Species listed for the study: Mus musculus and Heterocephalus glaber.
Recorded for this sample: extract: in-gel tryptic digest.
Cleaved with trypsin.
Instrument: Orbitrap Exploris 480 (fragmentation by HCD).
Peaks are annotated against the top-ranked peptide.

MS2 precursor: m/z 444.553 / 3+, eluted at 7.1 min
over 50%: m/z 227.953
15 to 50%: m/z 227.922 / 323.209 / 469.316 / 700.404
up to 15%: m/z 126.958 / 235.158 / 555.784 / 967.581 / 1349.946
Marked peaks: 469.316 is y_4 | 235.158 is y_4^2 | 700.404 is y_7 | 323.209 is int PPK
Sequence: ANEDTTSGSPPKK (60%)
Observed mass: 1330.637 Da